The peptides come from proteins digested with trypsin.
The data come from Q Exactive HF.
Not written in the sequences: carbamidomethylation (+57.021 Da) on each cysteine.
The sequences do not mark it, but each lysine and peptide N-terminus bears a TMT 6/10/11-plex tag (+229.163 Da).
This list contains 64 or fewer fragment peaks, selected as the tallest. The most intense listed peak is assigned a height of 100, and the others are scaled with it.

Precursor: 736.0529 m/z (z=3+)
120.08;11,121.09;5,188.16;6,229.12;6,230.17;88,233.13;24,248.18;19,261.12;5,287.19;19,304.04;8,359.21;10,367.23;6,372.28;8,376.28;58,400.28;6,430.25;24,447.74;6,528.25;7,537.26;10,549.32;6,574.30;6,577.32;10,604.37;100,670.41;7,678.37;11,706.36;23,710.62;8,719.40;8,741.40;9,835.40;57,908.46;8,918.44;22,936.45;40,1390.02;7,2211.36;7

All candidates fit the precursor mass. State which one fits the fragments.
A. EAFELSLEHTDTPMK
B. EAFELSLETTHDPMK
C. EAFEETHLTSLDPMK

The answer is EAFEETHLTSLDPMK, option C. Looking at matched b and y ions, we get 6 for A, 7 for B and 10 for C.

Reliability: near certain
Labelled peaks: 604.37 -> y3; 230.17 -> tag ion; 376.28 -> y1; 835.40 -> b5; 936.45 -> b6; 430.25 -> b2; 706.36 -> b4; 918.44 -> b6-H2O; 120.08 -> Imm-F; 678.37 -> a4; 577.32 -> b3; 359.21 -> b1; 537.26 -> b7^2; 719.40 -> y4; 908.46 -> a6; 528.25 -> b7-H2O^2; 549.32 -> a3; 229.12 -> internal-LD